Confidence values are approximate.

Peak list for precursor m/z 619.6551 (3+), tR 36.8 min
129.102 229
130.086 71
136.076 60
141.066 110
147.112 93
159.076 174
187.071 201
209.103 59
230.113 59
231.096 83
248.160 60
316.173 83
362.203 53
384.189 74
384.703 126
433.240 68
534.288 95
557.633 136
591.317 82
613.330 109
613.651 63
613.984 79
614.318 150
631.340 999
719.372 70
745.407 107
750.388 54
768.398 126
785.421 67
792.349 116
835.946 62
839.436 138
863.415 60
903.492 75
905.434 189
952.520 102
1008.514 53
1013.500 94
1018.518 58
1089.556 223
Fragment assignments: 147.112: y1+; 248.160: y2+; 362.203: y3+; 433.240: y4+; 534.288: y5+; 631.340: y6+; 316.173: y6++; 768.398: y7+; 384.703: y7++; 839.436: y8+; 952.520: y9+; 785.421: y15++; 835.946: y16++; 557.633: y16+++; 187.071: b2+; 792.349: b8+; 905.434: b9+; 1018.518: b10+; 1089.556: b11+; 129.102: y1-H2O+; 130.086: y1-NH3+; 613.330: y6-H2O+; 614.318: y6-NH3+; 750.388: y7-H2O+; 159.076: a2+; 613.651: prec-H2O+++; 613.984: prec-NH3+++; 209.103: AH internal; 231.096: ET internal; 384.189: PTAN internal
Best match: GETGGKDFILAHPTANTK 99%
Modifications: none
Error: +0.3 ppm
Bonds covered: 12 of 17
Precursor neutral mass: 1855.943 Da
Termini: one end was not made by the enzyme
Residues the ladder does not order: G1-E2, G4-F8

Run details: Sampled organism(s): Maribacter sp. MAR_2009_72. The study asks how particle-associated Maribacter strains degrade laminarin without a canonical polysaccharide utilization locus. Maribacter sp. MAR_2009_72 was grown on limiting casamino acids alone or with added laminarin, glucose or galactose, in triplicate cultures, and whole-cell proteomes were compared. enzyme=trypsin. Fragmentation by HCD; spectra measured on Q Exactive HF.